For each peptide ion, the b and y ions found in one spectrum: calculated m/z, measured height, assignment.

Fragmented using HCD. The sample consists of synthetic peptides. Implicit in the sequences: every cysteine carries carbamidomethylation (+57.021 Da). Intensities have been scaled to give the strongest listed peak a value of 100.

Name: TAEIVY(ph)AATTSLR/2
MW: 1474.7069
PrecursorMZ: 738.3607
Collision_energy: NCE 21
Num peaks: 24
173.092 11 b2
175.119 10 y1
288.203 5 y2
302.135 39 b3
375.235 13 y3
415.219 33 b4
476.283 15 y4
531.255 11 y9++
577.330 26 y5
587.797 30 y10++
648.367 15 y6
652.318 27 y11++
687.837 2 y12++
719.405 22 y7
757.317 11 b6
828.354 9 b7
899.391 12 b8
962.434 100 y8
1000.439 7 b9
1061.503 58 y9
1101.486 2 b10
1174.587 21 y10
1301.602 2 b12
1303.629 2 y11

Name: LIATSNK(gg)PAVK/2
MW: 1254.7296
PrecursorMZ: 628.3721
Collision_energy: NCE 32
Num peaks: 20
147.113 10 y1
227.175 50 b2
246.181 6 y2
298.213 12 b3
317.218 3 y3
385.730 2 y6++
399.260 2 b4
414.271 63 y4
429.246 6 y7++
479.769 9 y8++
515.288 8 y9++
571.830 3 y10++
656.409 13 y5
770.452 16 y6
842.473 2 b7
857.484 39 y7
958.532 42 y8
1029.569 100 y9
1109.631 1 b10
1142.653 4 y10

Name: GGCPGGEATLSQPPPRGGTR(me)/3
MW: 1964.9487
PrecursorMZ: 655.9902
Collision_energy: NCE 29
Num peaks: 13
115.050 2 b2
275.081 15 b3
426.246 9 y8++
490.275 2 y9++
533.791 6 y10++
590.333 6 y11++
615.219 2 b7
640.857 13 y12++
676.376 19 y13++
740.897 6 y14++
769.408 14 y15++
797.918 19 y16++
846.445 100 y17++

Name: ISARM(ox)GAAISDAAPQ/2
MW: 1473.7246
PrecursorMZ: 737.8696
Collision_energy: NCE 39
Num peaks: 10
147.076 29 y1
244.129 100 y2
315.166 3 y3
387.700 1 b8++
428.262 2 b4
703.356 2 b7
774.393 8 b8
1089.536 4 b11
1160.573 1 b12
1231.610 2 b13

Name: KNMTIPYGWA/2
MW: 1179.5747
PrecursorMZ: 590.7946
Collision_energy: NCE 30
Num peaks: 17
243.145 7 b2
276.134 30 y2
333.156 13 y3
343.189 8 b6++
374.186 10 b3
424.720 1 b7++
453.231 5 b8++
475.233 10 b4
496.219 6 y4
546.271 3 b9++
588.317 97 b5
593.272 100 y5
685.370 5 b6
706.356 7 y6
848.433 26 b7
905.455 85 b8
1091.534 4 b9

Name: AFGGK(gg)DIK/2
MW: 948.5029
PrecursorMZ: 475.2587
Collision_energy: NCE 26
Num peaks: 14
147.113 4 y1
219.113 18 b2
260.197 14 y2
276.134 3 b3
337.695 2 y5++
366.206 4 y6++
375.224 2 y3
439.740 21 y7++
617.362 3 y4
674.383 9 y5
690.321 7 b6
731.405 100 y6
803.405 2 b7
878.473 4 y7

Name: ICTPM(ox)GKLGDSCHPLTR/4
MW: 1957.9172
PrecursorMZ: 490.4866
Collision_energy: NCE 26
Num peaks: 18
175.119 1 y1
243.655 6 y4++
274.122 18 b2
312.185 3 y5++
375.170 2 b3
435.716 9 y7++
486.303 23 y4
491.881 2 b13+++
496.575 4 y13+++
521.740 5 y9++
528.926 49 y14+++
562.608 100 y15+++
578.282 7 y10++
615.952 70 y16+++
623.362 3 y5
670.841 4 y12++
744.358 3 y13++
792.885 26 y14++

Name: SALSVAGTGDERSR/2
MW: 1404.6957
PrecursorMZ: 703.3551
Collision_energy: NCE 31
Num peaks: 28
159.076 17 b2
175.119 16 y1
262.151 12 y2
272.160 30 b3
359.193 33 b4
410.699 2 y7++
418.252 23 y3
439.210 14 y8++
458.261 8 b5
474.728 16 y9++
524.263 16 y10++
529.298 16 b6
547.295 100 y4
567.779 40 y11++
616.299 2 b13++
624.321 43 y12++
659.839 9 y13++
662.322 4 y5
687.367 2 b8
719.343 9 y6
820.391 7 y7
859.416 31 b10
877.412 28 y8
948.449 40 y9
1047.518 13 y10
1134.550 11 y11
1144.559 5 b12
1231.591 9 b13

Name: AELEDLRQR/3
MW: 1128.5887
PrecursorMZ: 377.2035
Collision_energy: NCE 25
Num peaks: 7
175.119 2 y1
201.087 11 b2
286.685 23 y4++
344.198 6 y5++
408.720 13 y6++
465.262 100 y7++
529.783 31 y8++

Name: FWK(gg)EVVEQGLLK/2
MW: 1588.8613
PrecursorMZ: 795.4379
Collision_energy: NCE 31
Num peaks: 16
147.113 19 y1
260.197 19 y2
334.155 31 b2
430.302 16 y4
558.361 18 y5
576.293 51 b3
628.864 50 y10++
687.404 32 y6
705.336 13 b4
721.904 31 y11++
786.472 48 y7
804.404 15 b5
885.540 50 y8
903.472 6 b6
1014.583 100 y9
1256.721 51 y10

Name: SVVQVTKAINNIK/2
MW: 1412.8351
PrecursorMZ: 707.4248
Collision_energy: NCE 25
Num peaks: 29
147.113 29 y1
187.108 30 b2
260.197 8 y2
286.176 20 b3
374.240 7 y3
414.235 28 b4
463.787 1 b9++
488.283 18 y4
500.811 3 y9++
513.303 22 b5
520.809 4 b10++
564.840 39 y10++
577.830 16 b11++
601.367 12 y5
614.375 100 y11++
634.372 9 b12++
663.909 4 y12++
672.404 34 y6
742.446 4 b7
800.499 20 y7
813.483 9 b8
901.547 58 y8
926.567 12 b9
1000.615 33 y9
1040.610 5 b10
1128.674 21 y10
1154.653 12 b11
1227.742 7 y11
1267.737 7 b12

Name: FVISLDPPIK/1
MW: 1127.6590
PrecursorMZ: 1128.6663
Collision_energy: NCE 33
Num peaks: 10
147.113 2 y1
247.144 5 b2
357.250 7 y3
360.228 2 b3
447.260 2 b4
454.302 100 y4
569.329 2 y5
675.371 2 b6
769.445 2 y7
882.529 2 y8

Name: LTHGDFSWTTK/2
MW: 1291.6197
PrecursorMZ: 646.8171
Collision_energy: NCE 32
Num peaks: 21
147.113 13 y1
215.139 4 b2
248.160 18 y2
349.208 14 y3
352.198 8 b3
409.219 2 b4
524.246 4 b5
535.287 6 y4
539.751 100 y9++
573.764 1 b10++
590.275 20 y10++
622.320 5 y5
671.315 3 b6
758.347 4 b7
769.388 9 y6
884.415 7 y7
941.436 44 y8
944.426 2 b8
1045.474 1 b9
1078.495 10 y9
1179.543 1 y10

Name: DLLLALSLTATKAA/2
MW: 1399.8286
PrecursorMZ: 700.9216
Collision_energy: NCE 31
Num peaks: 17
161.092 14 y2
229.118 96 b2
289.187 19 y3
342.202 100 b3
390.235 13 y4
455.286 29 b4
461.272 12 y5
526.324 38 b5
562.320 18 y6
639.408 11 b6
675.404 19 y7
726.440 8 b7
762.436 42 y8
875.520 38 y9
946.557 48 y10
1059.641 29 y11
1172.725 6 y12